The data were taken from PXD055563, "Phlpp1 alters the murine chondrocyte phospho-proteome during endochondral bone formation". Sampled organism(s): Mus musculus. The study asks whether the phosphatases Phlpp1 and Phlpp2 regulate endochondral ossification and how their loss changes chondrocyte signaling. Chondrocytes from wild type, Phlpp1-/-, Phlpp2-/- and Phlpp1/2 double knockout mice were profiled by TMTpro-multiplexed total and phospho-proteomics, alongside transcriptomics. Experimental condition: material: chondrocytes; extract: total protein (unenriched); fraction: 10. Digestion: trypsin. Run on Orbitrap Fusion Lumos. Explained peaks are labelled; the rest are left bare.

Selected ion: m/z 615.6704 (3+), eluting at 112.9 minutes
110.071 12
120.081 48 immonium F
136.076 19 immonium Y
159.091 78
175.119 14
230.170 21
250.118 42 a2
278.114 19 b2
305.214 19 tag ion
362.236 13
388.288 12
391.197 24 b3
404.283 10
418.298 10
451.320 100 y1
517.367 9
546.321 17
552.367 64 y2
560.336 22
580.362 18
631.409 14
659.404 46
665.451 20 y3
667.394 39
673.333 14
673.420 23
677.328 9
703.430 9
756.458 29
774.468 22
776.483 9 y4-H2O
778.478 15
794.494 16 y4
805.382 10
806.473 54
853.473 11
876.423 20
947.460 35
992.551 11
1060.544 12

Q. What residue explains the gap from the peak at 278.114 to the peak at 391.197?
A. The interval measures 113.083 and matches leucine or isoleucine (L/I), residue mass 113.084.

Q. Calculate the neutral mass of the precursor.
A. Applying (m/z − 1.00728) × 3 yields 1843.989 Da.

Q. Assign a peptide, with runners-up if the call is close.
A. NYIALDDFVELTK(tmtpro)
Match confidence: high